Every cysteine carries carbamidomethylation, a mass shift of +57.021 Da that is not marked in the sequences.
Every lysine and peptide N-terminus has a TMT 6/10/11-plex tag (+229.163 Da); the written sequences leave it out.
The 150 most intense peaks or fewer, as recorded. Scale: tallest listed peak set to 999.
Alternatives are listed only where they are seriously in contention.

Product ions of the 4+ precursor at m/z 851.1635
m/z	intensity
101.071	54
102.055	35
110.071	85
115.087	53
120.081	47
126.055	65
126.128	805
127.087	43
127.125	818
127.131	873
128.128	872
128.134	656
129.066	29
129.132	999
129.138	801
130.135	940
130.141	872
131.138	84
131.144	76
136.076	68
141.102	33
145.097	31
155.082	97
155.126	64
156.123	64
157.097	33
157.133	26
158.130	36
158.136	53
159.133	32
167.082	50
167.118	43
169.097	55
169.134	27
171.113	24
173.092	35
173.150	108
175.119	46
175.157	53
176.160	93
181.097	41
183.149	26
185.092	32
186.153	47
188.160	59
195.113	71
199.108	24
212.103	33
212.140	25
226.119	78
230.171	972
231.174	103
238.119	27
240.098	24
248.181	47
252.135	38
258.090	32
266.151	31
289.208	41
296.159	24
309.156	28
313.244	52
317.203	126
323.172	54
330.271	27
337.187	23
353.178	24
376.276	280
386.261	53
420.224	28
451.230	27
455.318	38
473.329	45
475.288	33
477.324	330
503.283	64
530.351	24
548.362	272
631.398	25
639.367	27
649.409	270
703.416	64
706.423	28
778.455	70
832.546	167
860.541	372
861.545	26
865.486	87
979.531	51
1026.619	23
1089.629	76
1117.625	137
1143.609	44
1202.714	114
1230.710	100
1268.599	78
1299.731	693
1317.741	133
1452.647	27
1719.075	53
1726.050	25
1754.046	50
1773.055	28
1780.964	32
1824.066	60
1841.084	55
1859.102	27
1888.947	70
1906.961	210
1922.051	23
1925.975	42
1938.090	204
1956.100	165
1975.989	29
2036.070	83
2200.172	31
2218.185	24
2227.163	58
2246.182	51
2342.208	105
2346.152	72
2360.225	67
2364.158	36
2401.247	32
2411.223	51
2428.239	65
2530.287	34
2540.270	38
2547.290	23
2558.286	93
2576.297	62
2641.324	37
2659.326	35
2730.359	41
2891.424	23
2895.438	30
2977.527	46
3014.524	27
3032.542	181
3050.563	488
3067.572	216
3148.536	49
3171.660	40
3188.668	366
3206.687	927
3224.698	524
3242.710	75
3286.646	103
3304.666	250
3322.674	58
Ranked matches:
- SWKPCLS[Phospho]PKS[Phospho]DCENSETATK, probability 99%
Monoisotopic mass: 3400.6257 Da | Matched intensity: 61% | Bonds covered: 13 of 19 | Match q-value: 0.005 | Taxon: Homo sapiens | Precursor neutral mass: 3400.625 Da | Order taken from the database: P4-C5, S7-D11, C12-E13
Fragment assignments:
102.06,imm E
126.13,reporter ion
127.13,reporter ion
127.13,reporter ion
128.13,reporter ion
128.13,reporter ion
129.13,reporter ion
129.14,reporter ion
130.14,reporter ion
130.14,reporter ion
131.14,reporter ion
131.14,reporter ion
230.17,cleaved tag
231.17,cleaved tag 13C
289.21,a1
317.20,b1
376.28,y1
475.29,a2
477.32,y2
503.28,b2
530.35,y3-H2O
548.36,y3
631.40,y4-H2O
649.41,y4
778.46,y5
832.55,a3
860.54,b3
861.55,b3 13C
865.49,y6
979.53,y7
1089.63,a5
1117.63,b5
1202.71,a6
1230.71,b6
1268.60,y9
1299.73,b7-H3PO4
1452.65,y11-H3PO4
1754.05,b9-H3PO4
1906.96,y13-H3PO4
2036.07,b11-H3PO4

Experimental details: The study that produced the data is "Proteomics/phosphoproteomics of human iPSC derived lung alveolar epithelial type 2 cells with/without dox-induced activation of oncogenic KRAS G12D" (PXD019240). The sample originates from Homo sapiens. The sample: strain: iPSC line with NKX2-1 GFP and SFTPC tdTomato reporters; material: iPSC-derived alveolar epithelial type 2 cells; genotype: doxycycline-inducible KRAS G12D in AAVS1; extract: phosphopeptide enrichment; tmt mix: doxycycline vs vehicle. Digestion of the proteins employed trypsin. Instrument used: Q Exactive HF-X. Where isotope peaks gave a fragment's charge, it was converted to its singly charged m/z.